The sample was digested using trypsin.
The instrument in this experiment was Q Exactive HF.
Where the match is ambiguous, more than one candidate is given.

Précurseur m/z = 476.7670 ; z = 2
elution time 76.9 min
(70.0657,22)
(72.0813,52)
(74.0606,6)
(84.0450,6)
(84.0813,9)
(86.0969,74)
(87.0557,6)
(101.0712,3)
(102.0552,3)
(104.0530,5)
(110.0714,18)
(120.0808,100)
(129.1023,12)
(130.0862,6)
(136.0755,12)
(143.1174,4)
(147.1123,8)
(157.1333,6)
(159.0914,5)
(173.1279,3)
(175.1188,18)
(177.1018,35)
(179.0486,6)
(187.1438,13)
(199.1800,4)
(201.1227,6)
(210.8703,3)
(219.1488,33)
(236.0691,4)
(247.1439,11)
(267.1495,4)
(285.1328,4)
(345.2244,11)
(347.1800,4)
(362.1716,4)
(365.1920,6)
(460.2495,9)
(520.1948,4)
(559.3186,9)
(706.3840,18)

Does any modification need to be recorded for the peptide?
None to report.

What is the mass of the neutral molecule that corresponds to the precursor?
Result 951.519 Da; calc: (m/z − 1.00728) × 2.

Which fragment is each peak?
mz,ion
175.1188,y1 +R
345.2244,y3 +VA
460.2495,y4 +D
559.3186,y5 +V
706.3840,y6 +F
247.1439,b2 +VF
219.1488,a2
362.1716,internal FVD
72.0813,imm(V)
120.0808,imm(F)

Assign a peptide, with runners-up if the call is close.
VFFVDVAR
Confidence: 99%

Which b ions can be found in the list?
b2.

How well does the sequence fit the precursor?
Expected m/z 476.7662; deviation +1.7 ppm.